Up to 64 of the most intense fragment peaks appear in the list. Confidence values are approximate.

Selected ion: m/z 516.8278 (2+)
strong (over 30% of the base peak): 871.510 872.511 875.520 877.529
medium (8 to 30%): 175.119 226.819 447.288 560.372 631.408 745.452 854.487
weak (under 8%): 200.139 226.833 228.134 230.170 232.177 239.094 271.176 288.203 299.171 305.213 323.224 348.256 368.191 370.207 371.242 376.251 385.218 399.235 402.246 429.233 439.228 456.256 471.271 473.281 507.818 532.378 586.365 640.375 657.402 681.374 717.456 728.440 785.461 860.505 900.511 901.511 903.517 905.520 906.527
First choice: (tmtpro)-AALANLR
Est. probability: 0.99
Calculated mass: 1031.6412 Da
Precursor error: -0.2 ppm
Cleavages seen: 6 of 6
Protein's organism: Bdellovibrio bacteriovorus
Measured neutral mass: 1031.641 Da
Order taken from the database: none
What each peak is:
175.119,y1
271.176,y2-NH3
288.203,y2
299.171,int LAN
305.213,whole tag
348.256,a1
370.207,int ALAN
376.251,b1
385.218,y3-NH3
402.246,y3
447.288,b2
456.256,y4-NH3
473.281,y4
507.818,prec-H2O++
532.378,a3
560.372,b3
586.365,y5
631.408,b4
640.375,y6-NH3
657.402,y6
717.456,a5
745.452,b5

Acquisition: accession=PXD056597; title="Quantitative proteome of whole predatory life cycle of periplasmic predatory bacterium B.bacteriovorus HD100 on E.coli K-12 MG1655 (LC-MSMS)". Organism of origin: Bdellovibrio bacteriovorus HD100. For digestion, trypsin was used. Source instrument: Orbitrap Fusion Lumos.